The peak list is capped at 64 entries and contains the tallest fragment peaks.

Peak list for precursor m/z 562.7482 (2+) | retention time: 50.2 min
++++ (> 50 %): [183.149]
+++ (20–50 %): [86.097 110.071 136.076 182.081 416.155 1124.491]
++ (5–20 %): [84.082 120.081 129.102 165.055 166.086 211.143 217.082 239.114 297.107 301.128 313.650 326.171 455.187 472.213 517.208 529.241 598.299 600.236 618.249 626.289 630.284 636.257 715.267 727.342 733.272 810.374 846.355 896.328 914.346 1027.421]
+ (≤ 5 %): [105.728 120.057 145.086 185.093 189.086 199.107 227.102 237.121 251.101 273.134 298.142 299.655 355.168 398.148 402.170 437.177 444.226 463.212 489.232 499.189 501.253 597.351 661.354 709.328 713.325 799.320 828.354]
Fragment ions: y1 +Y = 182.08, y2 +D = 297.11, y3 +T = 398.15, y5 +HT = 636.26, y6 +Y = 799.32, y7 +D = 914.35, y8 +I = 1027.42, b2 +PI = 211.14, b3 +D = 326.17, b4 +Y = 489.23, b5 +H = 626.29, b5^2+ = 313.65, b6 +T = 727.34, b8^2+ +TD = 472.21, y5-H2O = 618.25, y7-H2O = 896.33, b6-H2O = 709.33, b6-H2O^2+ = 355.17, b7-H2O = 810.37, b8-H2O^2+ = 463.21, a2 = 183.15, a5 = 598.30, precursor = 1124.49, TD-CO internal = 189.09, TD internal = 217.08, HT internal = 239.11, YH-CO internal = 273.13, YH internal = 301.13, DYH internal = 416.16, HTTD internal = 455.19, IDYH internal = 529.24, imm. L/I = 86.10, imm. H = 110.07, imm. Y = 136.08
Shortlist:
1. PIDYHTTDY (confidence 99%)
Chemical formula: C51H69N11O18; Intensity explained: 74%; Bonds covered: 8 of 8; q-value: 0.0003; Species: Homo sapiens; Neutral mass: 1123.482 Da; Order not fixed by the main ion series: none

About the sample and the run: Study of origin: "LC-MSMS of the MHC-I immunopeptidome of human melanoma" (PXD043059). Taxonomy: Homo sapiens. Experimental condition: extract: MHC class I immunoprecipitated peptides. The analysis was done without digesting the sample with a protease. Mass spectrometer: orbitrap.